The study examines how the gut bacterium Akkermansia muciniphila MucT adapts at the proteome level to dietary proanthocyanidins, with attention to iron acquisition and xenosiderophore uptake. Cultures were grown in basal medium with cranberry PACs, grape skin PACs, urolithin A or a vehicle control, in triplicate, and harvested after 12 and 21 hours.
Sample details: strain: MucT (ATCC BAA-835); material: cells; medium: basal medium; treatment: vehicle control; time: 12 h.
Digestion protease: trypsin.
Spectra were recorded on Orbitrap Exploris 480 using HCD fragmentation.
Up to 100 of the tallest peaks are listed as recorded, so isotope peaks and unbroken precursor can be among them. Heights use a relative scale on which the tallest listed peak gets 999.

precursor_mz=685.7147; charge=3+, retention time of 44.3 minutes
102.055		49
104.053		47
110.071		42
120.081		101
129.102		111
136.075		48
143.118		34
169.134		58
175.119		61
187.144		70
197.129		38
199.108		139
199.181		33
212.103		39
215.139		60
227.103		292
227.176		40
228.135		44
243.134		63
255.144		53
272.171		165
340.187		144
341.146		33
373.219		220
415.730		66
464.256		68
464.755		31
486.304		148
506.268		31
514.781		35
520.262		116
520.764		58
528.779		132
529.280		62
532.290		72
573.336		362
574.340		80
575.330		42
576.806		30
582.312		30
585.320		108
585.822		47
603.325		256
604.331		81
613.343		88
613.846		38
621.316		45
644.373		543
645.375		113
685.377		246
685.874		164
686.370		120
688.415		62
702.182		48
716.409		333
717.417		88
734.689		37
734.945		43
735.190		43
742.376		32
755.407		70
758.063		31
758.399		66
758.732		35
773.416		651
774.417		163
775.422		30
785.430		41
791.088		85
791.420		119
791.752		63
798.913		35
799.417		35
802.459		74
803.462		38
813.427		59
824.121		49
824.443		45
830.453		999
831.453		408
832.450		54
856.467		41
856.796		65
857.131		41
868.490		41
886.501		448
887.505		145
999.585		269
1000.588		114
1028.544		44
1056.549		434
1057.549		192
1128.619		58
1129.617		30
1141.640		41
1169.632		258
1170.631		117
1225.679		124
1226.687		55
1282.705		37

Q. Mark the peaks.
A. 102.055 (imm E); 120.081 (imm F); 175.119 (y1); 187.144 (int(IT-CO)); 197.129 (int(IT-H2O)); 199.108 (int(TP)); 199.181 (int(LL-CO)); 212.103 (int(NP)); 215.139 (int(IT)); 227.103 (int(PE)); 227.176 (int(LL)); 228.135 (int(LN)); 243.134 (int(EL)); 255.144 (y2-NH3); 272.171 (y2); 340.187 (int(PEL)); 341.146 (int(NPE)); 373.219 (y3); 415.730 (b7++); 464.256 (b8++); 464.755 (b8++ 13C); 486.304 (y4); 520.262 (b9-NH3++); 520.764 (b9-NH3++ 13C); 528.779 (b9++); 529.280 (b9++ 13C); 532.290 (b4); 573.336 (y5); 574.340 (y5 13C); 575.330 (a5); 576.806 (b10-NH3++); 582.312 (int(PELLE)); 585.320 (b10++); 585.822 (b10++ 13C); 603.325 (b5); 604.331 (b5 13C); 613.343 (y11++); 613.846 (y11++ 13C); 644.373 (y6); 645.375 (y6 13C); 688.415 (a6); 716.409 (b6); 717.417 (b6 13C); 755.407 (y7-H2O); 773.416 (y7); 774.417 (y7 13C); 775.422 (y7 13C2); 802.459 (a7); 803.462 (a7 13C); 813.427 (b7-NH3); 830.453 (b7); 831.453 (b7 13C); 832.450 (b7 13C2); 868.490 (y8-H2O); 886.501 (y8); 887.505 (y8 13C); 999.585 (y9); 1000.588 (y9 13C); 1056.549 (b9); 1057.549 (b9 13C); 1128.619 (y10); 1129.617 (y10 13C); 1141.640 (a10); 1169.632 (b10); 1170.631 (b10 13C); 1225.679 (y11); 1226.687 (y11 13C); 1282.705 (b11)

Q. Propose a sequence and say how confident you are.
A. RDLFALNPELLEASITPR - confident